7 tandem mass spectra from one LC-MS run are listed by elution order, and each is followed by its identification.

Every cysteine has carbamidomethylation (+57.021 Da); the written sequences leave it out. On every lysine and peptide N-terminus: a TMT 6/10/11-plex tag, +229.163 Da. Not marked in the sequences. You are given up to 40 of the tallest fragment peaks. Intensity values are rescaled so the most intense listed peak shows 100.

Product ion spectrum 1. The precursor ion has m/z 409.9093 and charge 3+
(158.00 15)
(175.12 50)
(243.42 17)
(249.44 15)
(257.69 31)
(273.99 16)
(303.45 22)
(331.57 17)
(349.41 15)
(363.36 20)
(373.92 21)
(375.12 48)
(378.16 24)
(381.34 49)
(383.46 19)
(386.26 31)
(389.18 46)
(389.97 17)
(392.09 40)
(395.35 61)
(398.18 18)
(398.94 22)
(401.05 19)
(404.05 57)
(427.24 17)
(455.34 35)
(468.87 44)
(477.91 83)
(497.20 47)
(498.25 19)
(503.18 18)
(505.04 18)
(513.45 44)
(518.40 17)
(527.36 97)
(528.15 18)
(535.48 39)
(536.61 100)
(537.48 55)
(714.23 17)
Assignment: RQPNQTVR
Assignment confidence: 0.99
Calculated monoisotopic mass: 1226.7047 Da
Explained intensity: 38%
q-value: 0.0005
Source protein: Narbonolide/10-deoxymethynolide synthase PikA1 (PAPYR_8948, A0ABQ8U9J5)
Protein positions: 10779-10786
Ion assignments:
(158.00 15) [y(1)-NH3+]
(175.12 50) [y(1)+]
(243.42 17) [n/a]
(249.44 15) [n/a]
(257.69 31) [b(2)++]
(273.99 16) [y(2)+]
(303.45 22) [n/a]
(331.57 17) [n/a]
(349.41 15) [n/a]
(363.36 20) [b(4)++]
(373.92 21) [n/a]
(375.12 48) [y(3)+]
(378.16 24) [n/a]
(381.34 49) [n/a]
(383.46 19) [n/a]
(386.26 31) [b(1)+]
(389.18 46) [n/a]
(389.97 17) [n/a]
(392.09 40) [n/a]
(395.35 61) [n/a]
(398.18 18) [n/a]
(398.94 22) [n/a]
(401.05 19) [n/a]
(404.05 57) [precursor-H2O+++]
(427.24 17) [b(5)++]
(455.34 35) [n/a]
(468.87 44) [n/a]
(477.91 83) [b(6)++]
(497.20 47) [n/a]
(498.25 19) [n/a]
(503.18 18) [y(4)+]
(505.04 18) [n/a]
(513.45 44) [n/a]
(518.40 17) [b(7)-H2O++]
(527.36 97) [b(7)++]
(528.15 18) [n/a]
(535.48 39) [n/a]
(536.61 100) [n/a]
(537.48 55) [n/a]
(714.23 17) [y(6)+]

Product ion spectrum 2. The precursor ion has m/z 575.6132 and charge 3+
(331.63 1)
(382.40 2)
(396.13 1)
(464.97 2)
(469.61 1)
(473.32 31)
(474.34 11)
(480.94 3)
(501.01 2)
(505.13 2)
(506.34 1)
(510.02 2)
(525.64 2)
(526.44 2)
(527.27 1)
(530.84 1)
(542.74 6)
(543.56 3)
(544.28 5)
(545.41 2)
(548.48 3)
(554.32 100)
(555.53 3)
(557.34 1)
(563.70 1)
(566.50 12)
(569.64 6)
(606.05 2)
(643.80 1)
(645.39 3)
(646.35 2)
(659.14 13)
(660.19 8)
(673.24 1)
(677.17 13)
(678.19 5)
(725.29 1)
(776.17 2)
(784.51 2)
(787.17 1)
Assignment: RFEEM[+15.9949]NFSYTR
Assignment confidence: 0.90
Calculated monoisotopic mass: 1723.8191 Da
Explained intensity: 4%
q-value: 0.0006
Source protein: methionine--tRNA ligase (PAPYR_783, A0ABQ8UUG6)
Protein positions: 1099-1109
Ion assignments:
(331.63 1) [n/a]
(382.40 2) [n/a]
(396.13 1) [n/a]
(464.97 2) [n/a]
(469.61 1) [n/a]
(473.32 31) [n/a]
(474.34 11) [n/a]
(480.94 3) [n/a]
(501.01 2) [n/a]
(505.13 2) [n/a]
(506.34 1) [n/a]
(510.02 2) [n/a]
(525.64 2) [n/a]
(526.44 2) [n/a]
(527.27 1) [n/a]
(530.84 1) [n/a]
(542.74 6) [n/a]
(543.56 3) [n/a]
(544.28 5) [n/a]
(545.41 2) [n/a]
(548.48 3) [n/a]
(554.32 100) [n/a]
(555.53 3) [n/a]
(557.34 1) [n/a]
(563.70 1) [n/a]
(566.50 12) [n/a]
(569.64 6) [precursor-H2O+++]
(606.05 2) [n/a]
(643.80 1) [n/a]
(645.39 3) [b(3)-NH3+]
(646.35 2) [b(3)-NH3+ isotope]
(659.14 13) [n/a]
(660.19 8) [n/a]
(673.24 1) [n/a]
(677.17 13) [n/a]
(678.19 5) [n/a]
(725.29 1) [n/a]
(776.17 2) [n/a]
(784.51 2) [n/a]
(787.17 1) [n/a]

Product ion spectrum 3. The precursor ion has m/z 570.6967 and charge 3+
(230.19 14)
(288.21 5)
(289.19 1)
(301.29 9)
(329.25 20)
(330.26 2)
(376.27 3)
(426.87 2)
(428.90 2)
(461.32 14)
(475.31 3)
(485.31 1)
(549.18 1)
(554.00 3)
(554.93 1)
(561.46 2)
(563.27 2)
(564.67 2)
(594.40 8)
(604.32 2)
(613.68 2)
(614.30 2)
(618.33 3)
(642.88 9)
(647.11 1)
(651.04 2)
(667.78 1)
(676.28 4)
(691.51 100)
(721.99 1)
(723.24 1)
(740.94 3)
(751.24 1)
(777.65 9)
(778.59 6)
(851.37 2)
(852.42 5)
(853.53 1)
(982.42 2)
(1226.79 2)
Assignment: VPPPKEEVK
Assignment confidence: 0.99
Calculated monoisotopic mass: 1709.0696 Da
Explained intensity: 67%
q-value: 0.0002
Source protein: 26S proteasome non-ATPase regulatory subunit 1 B (PAPYR_5633, A0ABQ8UL47)
Protein positions: 801-809
Ion assignments:
(230.19 14) [n/a]
(288.21 5) [n/a]
(289.19 1) [n/a]
(301.29 9) [a(1)+]
(329.25 20) [b(1)+]
(330.26 2) [n/a]
(376.27 3) [y(1)+]
(426.87 2) [n/a]
(428.90 2) [n/a]
(461.32 14) [y(8)+++]
(475.31 3) [y(2)+]
(485.31 1) [n/a]
(549.18 1) [n/a]
(554.00 3) [b(6)++]
(554.93 1) [n/a]
(561.46 2) [n/a]
(563.27 2) [n/a]
(564.67 2) [n/a]
(594.40 8) [y(6)++]
(604.32 2) [n/a]
(613.68 2) [n/a]
(614.30 2) [n/a]
(618.33 3) [b(7)++]
(642.88 9) [y(7)++]
(647.11 1) [n/a]
(651.04 2) [n/a]
(667.78 1) [n/a]
(676.28 4) [n/a]
(691.51 100) [y(8)++]
(721.99 1) [n/a]
(723.24 1) [n/a]
(740.94 3) [n/a]
(751.24 1) [n/a]
(777.65 9) [n/a]
(778.59 6) [n/a]
(851.37 2) [n/a]
(852.42 5) [n/a]
(853.53 1) [n/a]
(982.42 2) [n/a]
(1226.79 2) [n/a]

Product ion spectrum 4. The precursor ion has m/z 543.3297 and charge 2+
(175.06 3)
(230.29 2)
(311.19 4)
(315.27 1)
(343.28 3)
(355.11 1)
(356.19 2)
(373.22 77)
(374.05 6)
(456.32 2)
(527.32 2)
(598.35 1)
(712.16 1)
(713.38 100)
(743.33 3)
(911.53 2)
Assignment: ILAADPTR
Assignment confidence: 0.99
Calculated monoisotopic mass: 1084.6443 Da
Explained intensity: 97%
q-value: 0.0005
Source protein: Carbamate kinase (PAPYR_6208, A0ABQ8UFR7)
Protein positions: 38-45
Ion assignments:
(175.06 3) [y(1)+]
(230.29 2) [n/a]
(311.19 4) [n/a]
(315.27 1) [a(1)+]
(343.28 3) [b(1)+]
(355.11 1) [y(3)-H2O+]
(356.19 2) [y(3)-NH3+]
(373.22 77) [y(3)+]
(374.05 6) [y(3)+ isotope]
(456.32 2) [b(2)+]
(527.32 2) [b(3)+]
(598.35 1) [b(4)+]
(712.16 1) [n/a]
(713.38 100) [b(5)+]
(743.33 3) [y(7)+]
(911.53 2) [b(7)+]

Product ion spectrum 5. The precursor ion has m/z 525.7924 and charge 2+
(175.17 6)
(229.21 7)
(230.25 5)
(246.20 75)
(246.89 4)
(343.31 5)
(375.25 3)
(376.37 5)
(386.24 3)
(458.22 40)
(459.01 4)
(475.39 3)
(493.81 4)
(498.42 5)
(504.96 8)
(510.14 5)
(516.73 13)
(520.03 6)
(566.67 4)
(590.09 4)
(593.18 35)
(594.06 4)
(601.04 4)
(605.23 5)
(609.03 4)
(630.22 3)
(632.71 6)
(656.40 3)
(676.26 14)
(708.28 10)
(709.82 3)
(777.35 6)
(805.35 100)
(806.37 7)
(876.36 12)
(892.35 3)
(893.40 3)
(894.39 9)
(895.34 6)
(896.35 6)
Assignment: LDFAEAR
Assignment confidence: 0.99
Calculated monoisotopic mass: 1049.5708 Da
Explained intensity: 76%
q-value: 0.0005
Source protein: Nucleolin S homeolog (PAPYR_8034, A0ABQ8UBH7)
Protein positions: 429-435
Ion assignments:
(175.17 6) [y(1)+]
(229.21 7) [y(2)-NH3+]
(230.25 5) [n/a]
(246.20 75) [y(2)+]
(246.89 4) [n/a]
(343.31 5) [b(1)+]
(375.25 3) [y(3)+]
(376.37 5) [n/a]
(386.24 3) [n/a]
(458.22 40) [b(2)+]
(459.01 4) [n/a]
(475.39 3) [n/a]
(493.81 4) [n/a]
(498.42 5) [n/a]
(504.96 8) [n/a]
(510.14 5) [n/a]
(516.73 13) [precursor-H2O++]
(520.03 6) [n/a]
(566.67 4) [n/a]
(590.09 4) [n/a]
(593.18 35) [y(5)+]
(594.06 4) [y(5)+ isotope]
(601.04 4) [n/a]
(605.23 5) [b(3)+]
(609.03 4) [n/a]
(630.22 3) [n/a]
(632.71 6) [n/a]
(656.40 3) [n/a]
(676.26 14) [b(4)+]
(708.28 10) [y(6)+]
(709.82 3) [n/a]
(777.35 6) [a(5)+]
(805.35 100) [b(5)+]
(806.37 7) [b(5)+ isotope]
(876.36 12) [b(6)+]
(892.35 3) [n/a]
(893.40 3) [n/a]
(894.39 9) [n/a]
(895.34 6) [n/a]
(896.35 6) [n/a]

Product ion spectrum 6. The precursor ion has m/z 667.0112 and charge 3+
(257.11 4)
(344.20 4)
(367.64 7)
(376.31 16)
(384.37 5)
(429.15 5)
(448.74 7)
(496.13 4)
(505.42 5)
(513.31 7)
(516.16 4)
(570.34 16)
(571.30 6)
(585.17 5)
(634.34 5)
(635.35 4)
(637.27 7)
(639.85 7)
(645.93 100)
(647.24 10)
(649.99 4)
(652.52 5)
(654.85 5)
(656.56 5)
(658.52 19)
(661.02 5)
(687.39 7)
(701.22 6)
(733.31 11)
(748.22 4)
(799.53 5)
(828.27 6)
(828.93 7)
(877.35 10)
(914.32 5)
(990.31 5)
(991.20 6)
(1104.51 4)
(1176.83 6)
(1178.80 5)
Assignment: NPM[+15.9949]ICELYYGHK
Assignment confidence: 0.99
Calculated monoisotopic mass: 1998.0109 Da
Explained intensity: 25%
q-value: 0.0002
Source protein: 66 kDa stress protein (PAPYR_7078, A0ABQ8UDW7)
Protein positions: 46-57
Ion assignments:
(257.11 4) [y(2)++]
(344.20 4) [b(1)+]
(367.64 7) [n/a]
(376.31 16) [y(1)+]
(384.37 5) [n/a]
(429.15 5) [n/a]
(448.74 7) [y(5)++]
(496.13 4) [n/a]
(505.42 5) [y(6)++]
(513.31 7) [y(2)+]
(516.16 4) [n/a]
(570.34 16) [y(3)+]
(571.30 6) [n/a]
(585.17 5) [n/a]
(634.34 5) [n/a]
(635.35 4) [n/a]
(637.27 7) [n/a]
(639.85 7) [n/a]
(645.93 100) [n/a]
(647.24 10) [n/a]
(649.99 4) [y(8)++]
(652.52 5) [n/a]
(654.85 5) [n/a]
(656.56 5) [n/a]
(658.52 19) [n/a]
(661.02 5) [n/a]
(687.39 7) [n/a]
(701.22 6) [b(4)+]
(733.31 11) [y(4)+]
(748.22 4) [n/a]
(799.53 5) [n/a]
(828.27 6) [y(11)++]
(828.93 7) [n/a]
(877.35 10) [n/a]
(914.32 5) [n/a]
(990.31 5) [b(6)+]
(991.20 6) [n/a]
(1104.51 4) [n/a]
(1176.83 6) [n/a]
(1178.80 5) [n/a]

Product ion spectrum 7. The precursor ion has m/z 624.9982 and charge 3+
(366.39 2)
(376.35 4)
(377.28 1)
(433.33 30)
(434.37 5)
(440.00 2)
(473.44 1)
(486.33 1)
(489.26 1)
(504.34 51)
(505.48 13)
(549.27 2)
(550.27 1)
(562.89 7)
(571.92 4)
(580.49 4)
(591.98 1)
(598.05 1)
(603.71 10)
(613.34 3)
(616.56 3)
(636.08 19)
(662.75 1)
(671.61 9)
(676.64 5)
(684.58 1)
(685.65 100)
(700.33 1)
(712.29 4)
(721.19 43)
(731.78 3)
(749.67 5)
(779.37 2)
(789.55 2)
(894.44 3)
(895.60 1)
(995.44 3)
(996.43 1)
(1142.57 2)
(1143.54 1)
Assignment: LTGDYDTM[+15.9949]QVAGK
Assignment confidence: 0.99
Calculated monoisotopic mass: 1871.9705 Da
Explained intensity: 83%
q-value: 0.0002
Source protein: 60S ribosomal protein L25 (PAPYR_9730, A0ABQ8UET1)
Protein positions: 114-126
Ion assignments:
(366.39 2) [n/a]
(376.35 4) [y(1)+]
(377.28 1) [n/a]
(433.33 30) [y(2)+]
(434.37 5) [y(2)+ isotope]
(440.00 2) [n/a]
(473.44 1) [n/a]
(486.33 1) [n/a]
(489.26 1) [n/a]
(504.34 51) [y(3)+]
(505.48 13) [y(3)+ isotope]
(549.27 2) [n/a]
(550.27 1) [n/a]
(562.89 7) [b(8)-H2O++]
(571.92 4) [b(8)++]
(580.49 4) [n/a]
(591.98 1) [n/a]
(598.05 1) [n/a]
(603.71 10) [n/a]
(613.34 3) [n/a]
(616.56 3) [b(4)+]
(636.08 19) [b(9)++]
(662.75 1) [n/a]
(671.61 9) [n/a]
(676.64 5) [n/a]
(684.58 1) [n/a]
(685.65 100) [b(10)++]
(700.33 1) [n/a]
(712.29 4) [n/a]
(721.19 43) [b(11)++]
(731.78 3) [n/a]
(749.67 5) [b(12)++]
(779.37 2) [n/a]
(789.55 2) [n/a]
(894.44 3) [b(6)+]
(895.60 1) [b(6)+ isotope]
(995.44 3) [b(7)+]
(996.43 1) [b(7)+ isotope]
(1142.57 2) [b(8)+]
(1143.54 1) [b(8)+ isotope]

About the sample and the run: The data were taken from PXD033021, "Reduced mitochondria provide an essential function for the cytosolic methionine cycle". Sampled organism(s): Paratrimastix pyriformis. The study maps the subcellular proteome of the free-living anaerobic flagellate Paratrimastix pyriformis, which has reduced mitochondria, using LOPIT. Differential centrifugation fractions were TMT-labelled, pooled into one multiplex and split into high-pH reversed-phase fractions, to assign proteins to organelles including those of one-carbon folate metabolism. Sample details: material: cells; tmt channels: differential centrifugation subcellular fractions (LOPIT). The proteins underwent trypsin digestion. Instrument: Orbitrap Fusion (fragmentation by CID). MS2 resolution: low (0.5 m/z tolerance).